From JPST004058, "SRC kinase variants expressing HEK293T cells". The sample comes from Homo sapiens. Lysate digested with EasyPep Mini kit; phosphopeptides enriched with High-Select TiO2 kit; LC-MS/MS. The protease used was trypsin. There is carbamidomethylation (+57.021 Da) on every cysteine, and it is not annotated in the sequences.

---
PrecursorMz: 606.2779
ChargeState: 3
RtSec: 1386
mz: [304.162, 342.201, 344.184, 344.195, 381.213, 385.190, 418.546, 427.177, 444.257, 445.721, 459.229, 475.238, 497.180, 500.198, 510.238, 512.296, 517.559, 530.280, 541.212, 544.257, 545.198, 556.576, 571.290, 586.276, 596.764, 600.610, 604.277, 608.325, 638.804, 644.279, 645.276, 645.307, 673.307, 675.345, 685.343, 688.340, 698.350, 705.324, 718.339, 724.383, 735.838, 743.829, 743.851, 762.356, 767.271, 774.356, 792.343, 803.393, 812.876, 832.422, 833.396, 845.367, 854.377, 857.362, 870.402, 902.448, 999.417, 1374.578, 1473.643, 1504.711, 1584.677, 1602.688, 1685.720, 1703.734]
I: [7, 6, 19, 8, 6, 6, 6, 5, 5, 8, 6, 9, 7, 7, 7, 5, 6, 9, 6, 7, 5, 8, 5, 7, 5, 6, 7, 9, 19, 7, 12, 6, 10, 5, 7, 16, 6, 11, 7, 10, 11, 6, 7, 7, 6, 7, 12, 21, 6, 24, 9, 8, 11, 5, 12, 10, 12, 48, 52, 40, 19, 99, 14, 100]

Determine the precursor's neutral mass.
A neutral mass of 1815.812 Da follows from (m/z − 1.00728) × 3.

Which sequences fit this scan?
ITEVSCKS(ph)PQPESFK
ID confidence: 99%
Other possibilities: none

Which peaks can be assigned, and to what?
{"1703.73": "y14", "1602.69": "y13", "1473.64": "y12", "1374.58": "y11", "1504.71": "y13-98", "832.42": "y7", "638.80": "y11-98(2+)", "344.18": "b3", "1584.68": "y13-18", "688.34": "y12-98(2+)", "1685.72": "y14-18", "999.42": "y8", "530.28": "b5", "718.34": "y6-17", "304.16": "y5(2+)", "644.28": "y10(2+)", "381.21": "y3", "596.76": "b10-18(2+)"}

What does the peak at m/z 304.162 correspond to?
Peak at m/z 304.162, assigned y5(2+): the last 5 residues (PESFK), charge 2+.

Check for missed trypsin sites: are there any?
The missed-cleavage count is 1, with no cut after K7.